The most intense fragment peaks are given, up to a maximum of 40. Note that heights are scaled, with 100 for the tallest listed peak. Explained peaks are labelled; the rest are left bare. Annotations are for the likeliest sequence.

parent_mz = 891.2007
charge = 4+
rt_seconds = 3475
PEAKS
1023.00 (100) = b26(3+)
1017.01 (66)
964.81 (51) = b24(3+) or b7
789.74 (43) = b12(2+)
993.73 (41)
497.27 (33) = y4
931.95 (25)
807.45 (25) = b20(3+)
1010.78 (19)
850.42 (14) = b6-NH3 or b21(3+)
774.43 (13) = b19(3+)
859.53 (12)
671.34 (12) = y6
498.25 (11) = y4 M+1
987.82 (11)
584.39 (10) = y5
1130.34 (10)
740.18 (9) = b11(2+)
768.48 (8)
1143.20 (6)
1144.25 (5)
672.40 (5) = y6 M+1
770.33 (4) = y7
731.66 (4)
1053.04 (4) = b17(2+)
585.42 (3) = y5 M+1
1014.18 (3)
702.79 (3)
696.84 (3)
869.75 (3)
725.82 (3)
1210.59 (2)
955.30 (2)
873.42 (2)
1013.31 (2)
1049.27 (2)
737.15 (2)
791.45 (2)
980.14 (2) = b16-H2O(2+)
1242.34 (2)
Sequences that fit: {"(tmt)-EPGRPTPTYHLVPNTSQSQVEEDVSSPPQR": "90%"}
Calculated mass: 3560.7698 Da | Error: +1.1 ppm | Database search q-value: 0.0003 | Protein match: Y+L amino acid transporter 2 (SLC7A6, Q92536) | Position in protein: 5-34 | Order not shown by the fragments: E1-L11, P13-Q17, S18-Q19, E21-D23, P27-R30

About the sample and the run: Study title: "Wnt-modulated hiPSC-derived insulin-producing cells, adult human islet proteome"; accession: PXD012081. Species of origin: Homo sapiens. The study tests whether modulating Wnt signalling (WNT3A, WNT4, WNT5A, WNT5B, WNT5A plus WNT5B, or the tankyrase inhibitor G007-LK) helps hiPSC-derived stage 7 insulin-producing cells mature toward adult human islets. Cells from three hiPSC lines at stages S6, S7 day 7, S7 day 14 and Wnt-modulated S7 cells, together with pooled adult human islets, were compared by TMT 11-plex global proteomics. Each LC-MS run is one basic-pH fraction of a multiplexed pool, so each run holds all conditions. Experimental condition: run type: fraction series; material: hiPSC-derived pancreatic endocrine cells and adult pancreatic islets (mixed in TMT pool); extract: basic pH reversed-phase peptide fraction. Proteins were subjected to digestion with trypsin. The spectra come from Orbitrap Fusion, and fragmentation was by CID. Fragment masses are of low resolution, good to about 0.5 m/z.